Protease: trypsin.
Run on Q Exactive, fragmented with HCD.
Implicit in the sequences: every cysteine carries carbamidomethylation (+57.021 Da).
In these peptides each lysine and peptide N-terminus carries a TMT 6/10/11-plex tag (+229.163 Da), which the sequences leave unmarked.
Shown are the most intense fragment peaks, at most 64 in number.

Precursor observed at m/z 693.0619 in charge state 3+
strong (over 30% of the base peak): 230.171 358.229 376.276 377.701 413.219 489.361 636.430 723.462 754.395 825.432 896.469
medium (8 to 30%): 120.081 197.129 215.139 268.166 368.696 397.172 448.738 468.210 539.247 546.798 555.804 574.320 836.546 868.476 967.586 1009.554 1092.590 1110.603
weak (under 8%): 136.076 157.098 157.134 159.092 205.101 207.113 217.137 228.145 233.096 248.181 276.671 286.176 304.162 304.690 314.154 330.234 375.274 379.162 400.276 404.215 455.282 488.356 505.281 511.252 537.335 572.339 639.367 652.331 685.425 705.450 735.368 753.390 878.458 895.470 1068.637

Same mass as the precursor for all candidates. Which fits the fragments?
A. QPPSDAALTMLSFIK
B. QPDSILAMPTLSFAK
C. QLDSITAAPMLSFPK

Answer: A
b and y ions matched to peaks: 15 for A, 3 for B and 2 for C.

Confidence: high
Matched peaks: 120.081 [F immonium], 197.129 [int LT-H2O], 205.101 [int TM-CO], 215.139 [int LT], 230.171 [whole tag], 233.096 [int TM], 268.166 [int ALT-H2O], 286.176 [int ALT], 330.234 [a1+], 358.229 [b1+], 376.276 [y1+], 397.172 [int PPSD], 455.282 [b2+], 468.210 [int PPSDA], 489.361 [y2+], 539.247 [int PPSDAA], 636.430 [y3+], 639.367 [b4+], 705.450 [y4-H2O+], 723.462 [y4+], 754.395 [b5+], 825.432 [b6+], 836.546 [y5+], 868.476 [a7+], 878.458 [b7-H2O+], 896.469 [b7+], 967.586 [y6+], 1009.554 [b8+], 1068.637 [y7+], 1092.590 [b9-H2O+], 1110.603 [b9+]